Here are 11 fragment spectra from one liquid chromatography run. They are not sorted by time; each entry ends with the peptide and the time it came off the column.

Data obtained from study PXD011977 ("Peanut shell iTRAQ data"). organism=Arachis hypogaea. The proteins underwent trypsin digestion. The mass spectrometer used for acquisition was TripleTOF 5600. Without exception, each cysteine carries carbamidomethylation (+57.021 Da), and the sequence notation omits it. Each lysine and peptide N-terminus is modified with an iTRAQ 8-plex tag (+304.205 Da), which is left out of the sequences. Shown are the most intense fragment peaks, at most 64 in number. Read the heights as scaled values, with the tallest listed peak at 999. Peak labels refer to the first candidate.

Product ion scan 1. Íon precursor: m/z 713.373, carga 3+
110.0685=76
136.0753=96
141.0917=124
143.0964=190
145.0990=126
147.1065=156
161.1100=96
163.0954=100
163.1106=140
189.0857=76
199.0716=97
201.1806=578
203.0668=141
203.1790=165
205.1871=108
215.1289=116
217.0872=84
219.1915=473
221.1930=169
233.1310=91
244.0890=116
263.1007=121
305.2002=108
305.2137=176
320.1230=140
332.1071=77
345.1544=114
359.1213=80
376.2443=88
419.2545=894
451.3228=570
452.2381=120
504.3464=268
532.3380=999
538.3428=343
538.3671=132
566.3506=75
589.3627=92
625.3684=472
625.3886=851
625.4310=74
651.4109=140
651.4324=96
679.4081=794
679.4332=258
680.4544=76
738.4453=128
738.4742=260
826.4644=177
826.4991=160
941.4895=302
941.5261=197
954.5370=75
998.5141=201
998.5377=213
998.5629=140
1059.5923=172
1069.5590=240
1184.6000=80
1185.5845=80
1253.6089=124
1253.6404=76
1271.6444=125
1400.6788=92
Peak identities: internal DS (203.0668) | internal FD (263.1007) | cleaved tag (305.2137) | internal FDG (320.1230) | internal DSE (332.1071) | internal DGAD (359.1213) | b1 (419.2545) | y1 (451.3228) | a2 (504.3464) | b2 (532.3380) | y2 (538.3428) | y3 (625.3886) | a3 (651.4109) | b3 (679.4081) | y4 (738.4742) | b4 (826.4644) | b5 (941.4895) | y6 (954.5370) | b6 (998.5141) | b7 (1069.5590) | b8 (1184.6000) | b9-H2O (1253.6089) | b9 (1271.6444) | b10 (1400.6788)
Sequence: NLFFDGADSELSSK, 0.99
tR = 33.0 min

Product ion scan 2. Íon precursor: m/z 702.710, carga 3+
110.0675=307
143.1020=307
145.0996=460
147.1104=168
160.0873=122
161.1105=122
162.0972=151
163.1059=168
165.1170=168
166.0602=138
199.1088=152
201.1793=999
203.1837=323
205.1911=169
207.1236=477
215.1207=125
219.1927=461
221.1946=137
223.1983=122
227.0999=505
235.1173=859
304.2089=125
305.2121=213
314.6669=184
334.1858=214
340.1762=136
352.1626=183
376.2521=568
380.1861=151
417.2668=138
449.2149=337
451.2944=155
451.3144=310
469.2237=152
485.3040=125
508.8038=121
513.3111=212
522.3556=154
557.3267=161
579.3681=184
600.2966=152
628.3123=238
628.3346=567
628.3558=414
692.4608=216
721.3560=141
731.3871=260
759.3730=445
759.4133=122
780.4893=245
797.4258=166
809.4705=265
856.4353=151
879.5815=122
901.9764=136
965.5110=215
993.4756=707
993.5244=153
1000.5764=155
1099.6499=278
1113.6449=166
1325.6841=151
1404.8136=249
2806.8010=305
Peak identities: cleaved tag (305.2121) | b3^2 (314.6669) | internal PHV (334.1858) | internal HVD (352.1626) | b1 (376.2521) | b4^2 (380.1861) | internal PHVD (449.2149) | y1 (451.3144) | y6^2 (508.8038) | b2 (513.3111) | y7^2 (557.3267) | b3 (628.3346) | b10^2 (721.3560) | y10-NH3^2 (731.3871) | b4 (759.3730) | y4 (780.4893) | y11^2 (797.4258) | b5 (856.4353) | b6 (993.4756) | y7 (1113.6449)
Sequence: AHDMPHPHVDLTK, 0.99
tR = 9.2 min

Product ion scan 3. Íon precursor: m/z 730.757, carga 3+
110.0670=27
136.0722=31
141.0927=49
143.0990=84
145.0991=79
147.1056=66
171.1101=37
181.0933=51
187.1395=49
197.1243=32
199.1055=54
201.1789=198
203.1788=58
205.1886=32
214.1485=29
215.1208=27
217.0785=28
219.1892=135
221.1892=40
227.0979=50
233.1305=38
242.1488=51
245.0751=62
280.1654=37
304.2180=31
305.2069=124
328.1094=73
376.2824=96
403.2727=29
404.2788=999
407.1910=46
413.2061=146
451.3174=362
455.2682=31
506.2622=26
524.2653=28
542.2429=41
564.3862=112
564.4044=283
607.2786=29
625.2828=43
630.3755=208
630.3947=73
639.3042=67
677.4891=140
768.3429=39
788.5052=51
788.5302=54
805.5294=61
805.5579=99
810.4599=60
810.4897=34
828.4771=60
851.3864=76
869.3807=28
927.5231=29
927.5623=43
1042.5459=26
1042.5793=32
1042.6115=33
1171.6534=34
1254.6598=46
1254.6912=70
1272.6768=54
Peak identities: internal IQ (242.1488) | a1 (376.2824) | y4^2 (403.2727) | b1 (404.2788) | internal PTVD (413.2061) | y1 (451.3174) | y2 (564.4044) | b3 (630.3755) | internal PEPTVD (639.3042) | y3 (677.4891) | y4-NH3 (788.5302) | y4 (805.5579) | b5-H2O (810.4599) | b5 (828.4771) | b6 (927.5623) | b7 (1042.5793) | b9-H2O (1254.6598) | b9 (1272.6768)
Sequence: VPEPTVDETIQILK, 0.99
tR = 37.7 min

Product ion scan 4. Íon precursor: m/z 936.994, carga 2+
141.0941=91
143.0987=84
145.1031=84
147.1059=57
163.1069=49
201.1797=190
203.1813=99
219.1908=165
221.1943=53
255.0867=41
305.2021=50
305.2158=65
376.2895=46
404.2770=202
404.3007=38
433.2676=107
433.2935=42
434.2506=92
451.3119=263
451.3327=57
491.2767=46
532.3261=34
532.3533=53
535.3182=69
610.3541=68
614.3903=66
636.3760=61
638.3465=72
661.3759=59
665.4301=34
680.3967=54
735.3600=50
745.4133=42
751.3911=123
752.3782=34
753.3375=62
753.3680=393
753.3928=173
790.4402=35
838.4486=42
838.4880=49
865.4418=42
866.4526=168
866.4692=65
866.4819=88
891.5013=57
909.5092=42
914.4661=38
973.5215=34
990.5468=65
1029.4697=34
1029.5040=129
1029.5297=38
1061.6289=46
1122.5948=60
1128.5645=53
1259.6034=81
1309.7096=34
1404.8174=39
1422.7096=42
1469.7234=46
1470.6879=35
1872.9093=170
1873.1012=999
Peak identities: cleaved tag (305.2158) | a1 (376.2895) | b1 (404.2770) | y1 (451.3119) | b2 (535.3182) | y2 (614.3903) | b3 (636.3760) | y9^2 (735.3600) | y3 (745.4133) | b4 (751.3911) | b5 (914.4661) | b6 (1029.4697) | y6 (1122.5948) | b7 (1128.5645) | b8 (1259.6034) | y9 (1469.7234)
Sequence: VMTDYDVMYK, 0.99
tR = 27.9 min

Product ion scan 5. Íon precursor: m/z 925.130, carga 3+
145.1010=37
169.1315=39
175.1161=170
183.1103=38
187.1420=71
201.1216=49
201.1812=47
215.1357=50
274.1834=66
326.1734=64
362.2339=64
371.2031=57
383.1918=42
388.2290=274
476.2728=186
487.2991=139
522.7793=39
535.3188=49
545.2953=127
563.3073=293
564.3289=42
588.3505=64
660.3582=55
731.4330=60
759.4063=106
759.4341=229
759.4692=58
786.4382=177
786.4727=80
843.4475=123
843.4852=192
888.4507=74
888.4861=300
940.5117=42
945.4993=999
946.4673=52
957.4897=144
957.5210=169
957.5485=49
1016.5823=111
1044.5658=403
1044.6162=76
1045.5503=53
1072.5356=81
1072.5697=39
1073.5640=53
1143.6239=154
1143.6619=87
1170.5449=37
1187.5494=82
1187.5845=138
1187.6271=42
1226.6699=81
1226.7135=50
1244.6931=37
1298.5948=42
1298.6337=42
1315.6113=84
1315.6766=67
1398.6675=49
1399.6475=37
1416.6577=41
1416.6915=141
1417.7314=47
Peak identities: y1 (175.1161) | internal VT-H2O (183.1103) | internal VT (201.1216) | y2 (274.1834) | b1 (362.2339) | y3-NH3 (371.2031) | internal PVEG (383.1918) | y3 (388.2290) | b2 (476.2728) | y4 (487.2991) | a3 (535.3188) | b3-H2O (545.2953) | b3 (563.3073) | y5 (588.3505) | b4 (660.3582) | a5 (731.4330) | b5 (759.4341) | y7 (786.4382) | b6 (888.4861) | b7 (945.4993) | y9 (957.5210) | b8 (1044.5658) | y10 (1072.5356) | b9 (1143.6239) | y11-NH3 (1170.5449) | y11 (1187.5494) | b10-H2O (1226.6699) | b10 (1244.6931) | y12-NH3 (1298.5948) | y12 (1315.6113) | y13-H2O (1398.6675) | y13-NH3 (1399.6475) | y13 (1416.6577)
Sequence: GNSPVEGVVTLTQDDNGPTTVNVR, 0.99
tR = 29.0 min

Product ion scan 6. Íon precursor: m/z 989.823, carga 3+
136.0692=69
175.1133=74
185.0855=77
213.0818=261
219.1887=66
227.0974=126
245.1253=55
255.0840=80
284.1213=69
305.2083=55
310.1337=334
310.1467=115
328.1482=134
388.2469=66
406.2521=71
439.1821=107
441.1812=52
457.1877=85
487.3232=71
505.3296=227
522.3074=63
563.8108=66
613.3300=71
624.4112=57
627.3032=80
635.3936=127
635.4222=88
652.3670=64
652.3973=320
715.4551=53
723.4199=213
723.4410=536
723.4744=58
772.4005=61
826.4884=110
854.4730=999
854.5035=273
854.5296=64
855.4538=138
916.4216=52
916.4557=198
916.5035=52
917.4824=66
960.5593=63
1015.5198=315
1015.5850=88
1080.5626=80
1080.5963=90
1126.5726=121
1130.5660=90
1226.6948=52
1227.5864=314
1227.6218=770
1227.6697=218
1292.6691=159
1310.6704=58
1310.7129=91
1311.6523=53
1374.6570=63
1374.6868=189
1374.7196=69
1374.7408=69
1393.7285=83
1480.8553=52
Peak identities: y2-NH3 (245.1253) | internal PET (328.1482) | b2-H2O (487.3232) | b2 (505.3296) | y4 (522.3074) | a3 (624.4112) | internal PETELG (627.3032) | b3 (652.3973) | b4 (723.4410) | y6 (772.4005) | b5 (854.4730) | y8 (916.4557) | y9 (1015.5198) | b7 (1080.5626) | y10 (1130.5660) | y11 (1227.5864) | b9-H2O (1292.6691) | b9 (1310.6704) | y12 (1374.6570)
Sequence: TVFAMPETELGLFPDVGSSYFLSR, 0.99
tR = 57.9 min

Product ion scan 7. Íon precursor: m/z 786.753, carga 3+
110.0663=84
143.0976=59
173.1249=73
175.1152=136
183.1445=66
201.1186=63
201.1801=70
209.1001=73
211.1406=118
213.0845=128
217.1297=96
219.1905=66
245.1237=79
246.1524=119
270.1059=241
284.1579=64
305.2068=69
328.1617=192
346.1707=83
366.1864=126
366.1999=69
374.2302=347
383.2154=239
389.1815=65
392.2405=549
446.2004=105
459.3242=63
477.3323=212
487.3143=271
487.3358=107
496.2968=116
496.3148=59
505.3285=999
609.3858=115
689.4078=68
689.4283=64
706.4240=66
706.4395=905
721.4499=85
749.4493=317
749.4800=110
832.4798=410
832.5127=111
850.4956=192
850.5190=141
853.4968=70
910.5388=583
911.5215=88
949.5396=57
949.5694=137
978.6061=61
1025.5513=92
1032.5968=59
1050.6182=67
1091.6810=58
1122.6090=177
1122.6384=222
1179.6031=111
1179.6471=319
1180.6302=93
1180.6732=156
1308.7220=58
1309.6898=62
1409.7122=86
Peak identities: y2 (246.1524) | internal GPD (270.1059) | y3-NH3 (366.1864) | y3 (383.2154) | b1 (392.2405) | a2 (477.3323) | b2-H2O (487.3143) | y4 (496.2968) | b2 (505.3285) | y5 (609.3858) | y6-NH3 (689.4078) | y6 (706.4395) | a4 (721.4499) | b4 (749.4493) | b5-H2O (832.4798) | b5 (850.4956) | y7 (853.4968) | y8 (910.5388) | b6 (949.5694) | y9 (1025.5513) | b7-H2O (1032.5968) | b7 (1050.6182) | y10 (1122.6090) | b8 (1179.6471) | y13 (1409.7122)
Sequence: SLPFTVTEGPDGFPLIHAR, 0.99
tR = 52.0 min

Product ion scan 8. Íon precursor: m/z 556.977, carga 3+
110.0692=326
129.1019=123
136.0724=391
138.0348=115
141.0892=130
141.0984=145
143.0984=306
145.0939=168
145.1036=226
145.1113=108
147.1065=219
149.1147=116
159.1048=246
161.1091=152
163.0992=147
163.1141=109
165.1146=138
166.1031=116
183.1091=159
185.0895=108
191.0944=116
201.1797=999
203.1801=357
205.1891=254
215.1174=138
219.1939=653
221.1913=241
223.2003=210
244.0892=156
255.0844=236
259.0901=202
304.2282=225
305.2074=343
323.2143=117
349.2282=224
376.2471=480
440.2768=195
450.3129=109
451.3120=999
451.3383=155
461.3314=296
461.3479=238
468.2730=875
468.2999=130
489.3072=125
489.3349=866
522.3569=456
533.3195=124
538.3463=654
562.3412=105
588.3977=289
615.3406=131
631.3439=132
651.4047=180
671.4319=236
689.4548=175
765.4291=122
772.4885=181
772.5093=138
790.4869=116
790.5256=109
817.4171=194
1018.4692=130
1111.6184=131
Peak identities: imm(Y) (136.0724) | a1 (440.2768) | y1 (451.3120) | b1 (468.2730) | y2 (538.3463) | b2 (615.3406) | b6 (1018.4692)
Sequence: YFSDSNLSK, 0.99
tR = 18.0 min

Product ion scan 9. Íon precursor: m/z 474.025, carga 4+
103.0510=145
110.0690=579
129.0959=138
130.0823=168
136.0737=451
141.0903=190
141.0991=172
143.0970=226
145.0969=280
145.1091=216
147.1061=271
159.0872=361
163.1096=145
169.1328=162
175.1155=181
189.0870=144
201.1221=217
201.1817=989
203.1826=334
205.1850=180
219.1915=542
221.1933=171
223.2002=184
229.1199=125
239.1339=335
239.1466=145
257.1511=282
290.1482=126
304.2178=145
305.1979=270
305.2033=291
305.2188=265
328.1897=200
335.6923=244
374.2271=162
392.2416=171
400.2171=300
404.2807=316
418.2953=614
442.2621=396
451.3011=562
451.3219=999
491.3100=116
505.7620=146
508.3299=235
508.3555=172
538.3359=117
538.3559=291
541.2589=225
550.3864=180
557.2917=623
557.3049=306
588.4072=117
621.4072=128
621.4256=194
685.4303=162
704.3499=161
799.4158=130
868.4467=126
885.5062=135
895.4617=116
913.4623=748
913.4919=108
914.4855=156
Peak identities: imm(H) (110.0690) | b3^2 (335.6923) | b4^2 (400.2171) | y1 (451.3219) | b6^2 (505.7620) | y2 (538.3559) | b2 (557.3049) | y3 (685.4303) | b4 (799.4158) | b5-H2O (895.4617) | b5 (913.4623)
Sequence: HDLENPVVFSK, 0.99
tR = 17.1 min

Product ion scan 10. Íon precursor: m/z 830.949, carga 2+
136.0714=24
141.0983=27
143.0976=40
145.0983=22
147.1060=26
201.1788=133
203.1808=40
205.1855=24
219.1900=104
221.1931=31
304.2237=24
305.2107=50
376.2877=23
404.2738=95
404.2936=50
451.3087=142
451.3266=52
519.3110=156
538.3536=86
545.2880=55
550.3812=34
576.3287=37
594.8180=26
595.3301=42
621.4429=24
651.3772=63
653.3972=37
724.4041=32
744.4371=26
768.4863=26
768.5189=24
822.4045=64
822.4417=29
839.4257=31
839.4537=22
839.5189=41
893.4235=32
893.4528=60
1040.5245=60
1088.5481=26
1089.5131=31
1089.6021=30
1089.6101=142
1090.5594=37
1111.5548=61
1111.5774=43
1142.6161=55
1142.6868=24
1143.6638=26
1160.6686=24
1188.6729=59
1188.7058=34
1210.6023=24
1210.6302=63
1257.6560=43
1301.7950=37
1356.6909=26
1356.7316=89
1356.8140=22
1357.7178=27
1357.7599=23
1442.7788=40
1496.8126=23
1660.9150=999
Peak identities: cleaved tag (305.2107) | a1 (376.2877) | b1 (404.2738) | y1 (451.3266) | b2 (519.3110) | y2 (550.3812) | b3 (576.3287) | y4 (768.4863) | b5 (822.4045) | precursor-NH3^2 (822.4417) | y5 (839.5189) | b6 (893.4235) | b8 (1111.5548) | y8 (1142.6161) | b9 (1210.6023) | y9 (1257.6560) | precursor (1660.9150)
Sequence: VDGMDAFAVK, 0.99
tR = 26.3 min

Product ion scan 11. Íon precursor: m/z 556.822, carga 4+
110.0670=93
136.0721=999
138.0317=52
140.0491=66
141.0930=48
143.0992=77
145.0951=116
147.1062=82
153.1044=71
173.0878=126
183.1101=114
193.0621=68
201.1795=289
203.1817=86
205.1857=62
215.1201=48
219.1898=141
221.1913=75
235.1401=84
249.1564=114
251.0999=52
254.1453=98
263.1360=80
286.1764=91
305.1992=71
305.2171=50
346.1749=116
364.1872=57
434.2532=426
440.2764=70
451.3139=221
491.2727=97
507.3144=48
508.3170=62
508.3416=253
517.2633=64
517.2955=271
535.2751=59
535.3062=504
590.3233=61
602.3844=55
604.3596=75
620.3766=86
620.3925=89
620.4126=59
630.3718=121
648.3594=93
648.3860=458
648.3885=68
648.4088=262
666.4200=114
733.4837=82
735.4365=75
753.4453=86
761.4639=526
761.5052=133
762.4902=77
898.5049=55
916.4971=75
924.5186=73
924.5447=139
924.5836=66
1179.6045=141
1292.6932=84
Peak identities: internal TAL (286.1764) | y3^2 (305.1992) | internal YVT-H2O (346.1749) | internal YVT (364.1872) | b1 (434.2532) | y1 (451.3139) | a2 (507.3144) | y2 (508.3416) | b2-H2O (517.2955) | b2 (535.3062) | a3 (620.3925) | b3-H2O (630.3718) | b3 (648.3860) | y4-H2O (648.3885) | y4 (666.4200) | a4 (733.4837) | y5-H2O (735.4365) | y5 (753.4453) | b4 (761.4639) | y6-H2O (898.5049) | y6 (916.4971) | b5 (924.5447)
Sequence: ETLLYVTALYSGTGK, 0.99
tR = 46.1 min